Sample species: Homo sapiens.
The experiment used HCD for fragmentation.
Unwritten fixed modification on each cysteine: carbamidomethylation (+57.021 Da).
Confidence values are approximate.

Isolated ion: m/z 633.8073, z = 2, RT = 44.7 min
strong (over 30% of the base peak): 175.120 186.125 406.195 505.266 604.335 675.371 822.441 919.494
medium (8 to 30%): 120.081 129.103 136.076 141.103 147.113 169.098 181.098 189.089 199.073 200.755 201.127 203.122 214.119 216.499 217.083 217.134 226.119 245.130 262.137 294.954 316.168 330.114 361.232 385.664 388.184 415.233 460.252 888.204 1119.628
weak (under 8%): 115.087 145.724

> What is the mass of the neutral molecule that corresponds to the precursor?
1265.600 Da, which is the difference m/z − 1.00728 multiplied by 2.

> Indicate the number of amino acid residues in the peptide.
Peptide length = 12 residues.

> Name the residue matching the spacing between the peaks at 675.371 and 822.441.
The observed gap, 147.070, agrees with the residue mass of phenylalanine (F), 147.068.

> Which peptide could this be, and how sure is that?
ESMPFAVVGSDK
Probability correct: 0.99

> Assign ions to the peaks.
immonium F	120.081
y1-H2O	129.103
y1	147.113
a2	189.089
b2-H2O	199.073
b2	217.083
int(PF-CO)	217.134
int(PF)	245.130
y2	262.137
int(PFA)	316.168
b3-H2O	330.114
y4-H2O	388.184
y4	406.195
y9++	460.252
y5	505.266
y6	604.335
y7	675.371
y8	822.441
y9	919.494